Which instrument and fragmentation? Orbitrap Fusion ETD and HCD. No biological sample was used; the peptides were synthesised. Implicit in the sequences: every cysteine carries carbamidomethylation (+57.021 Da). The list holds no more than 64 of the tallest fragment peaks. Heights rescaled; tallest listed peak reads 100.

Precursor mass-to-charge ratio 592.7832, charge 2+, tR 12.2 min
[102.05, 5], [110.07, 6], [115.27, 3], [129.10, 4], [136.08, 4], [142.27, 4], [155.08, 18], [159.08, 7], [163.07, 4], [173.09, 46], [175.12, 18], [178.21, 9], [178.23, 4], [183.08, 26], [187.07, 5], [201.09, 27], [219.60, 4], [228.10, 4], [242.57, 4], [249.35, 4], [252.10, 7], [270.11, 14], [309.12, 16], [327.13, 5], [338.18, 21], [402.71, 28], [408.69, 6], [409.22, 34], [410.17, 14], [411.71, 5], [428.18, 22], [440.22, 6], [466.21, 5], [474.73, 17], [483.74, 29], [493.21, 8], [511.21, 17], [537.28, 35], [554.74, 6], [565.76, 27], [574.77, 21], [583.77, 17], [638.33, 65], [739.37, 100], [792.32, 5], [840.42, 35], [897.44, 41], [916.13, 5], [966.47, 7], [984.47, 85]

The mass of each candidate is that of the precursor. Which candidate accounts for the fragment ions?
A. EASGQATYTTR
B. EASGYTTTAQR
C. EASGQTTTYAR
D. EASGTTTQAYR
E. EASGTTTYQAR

Answer: D

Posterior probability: 99%
Ions assigned:
- y6, 739.37
- y9, 984.47
- y5, 638.33
- a2, 173.09
- y8, 897.44
- y7, 840.42
- y4, 537.28
- y3, 409.22
- y9-H2O++, 483.74
- b2, 201.09
- b2-H2O, 183.08
- b5-H2O, 428.18
- y2, 338.18
- y1, 175.12
- precursor-H2O++, 583.77
- b3-H2O, 270.11
- int. AS, 159.08
- y8-H2O++, 440.22
- y7-H2O++, 411.71
- b4-H2O, 327.13
- a1, 102.05
- Imm-Y, 136.08